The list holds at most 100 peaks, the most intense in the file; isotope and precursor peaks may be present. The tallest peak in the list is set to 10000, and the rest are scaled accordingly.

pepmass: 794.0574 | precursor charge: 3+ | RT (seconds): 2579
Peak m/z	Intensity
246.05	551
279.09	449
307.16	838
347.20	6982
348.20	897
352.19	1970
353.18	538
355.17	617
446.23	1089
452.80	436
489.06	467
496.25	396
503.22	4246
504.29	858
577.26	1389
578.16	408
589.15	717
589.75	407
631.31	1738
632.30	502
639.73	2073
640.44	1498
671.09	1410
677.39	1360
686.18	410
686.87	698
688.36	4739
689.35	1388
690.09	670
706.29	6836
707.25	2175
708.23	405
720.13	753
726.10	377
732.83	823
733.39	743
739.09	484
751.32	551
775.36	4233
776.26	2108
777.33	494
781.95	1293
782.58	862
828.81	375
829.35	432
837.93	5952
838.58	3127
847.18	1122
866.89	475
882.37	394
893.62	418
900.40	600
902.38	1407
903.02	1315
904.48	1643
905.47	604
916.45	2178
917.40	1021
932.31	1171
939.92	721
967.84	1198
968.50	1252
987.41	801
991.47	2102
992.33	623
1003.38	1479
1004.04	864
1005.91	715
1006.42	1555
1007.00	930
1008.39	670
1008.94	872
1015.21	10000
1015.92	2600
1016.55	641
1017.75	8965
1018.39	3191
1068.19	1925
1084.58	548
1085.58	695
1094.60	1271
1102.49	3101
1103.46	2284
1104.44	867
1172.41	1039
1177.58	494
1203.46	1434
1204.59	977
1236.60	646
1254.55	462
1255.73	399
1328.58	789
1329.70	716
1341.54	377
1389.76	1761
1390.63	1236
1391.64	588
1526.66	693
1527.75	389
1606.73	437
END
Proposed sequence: unidentified

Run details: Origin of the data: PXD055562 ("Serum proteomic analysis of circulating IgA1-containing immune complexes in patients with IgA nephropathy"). The sample comes from Homo sapiens. Proteolytic enzyme: trypsin. The mass spectrometer used for acquisition was LTQ Orbitrap Velos. Fragment masses are of low resolution, good to about 0.5 m/z.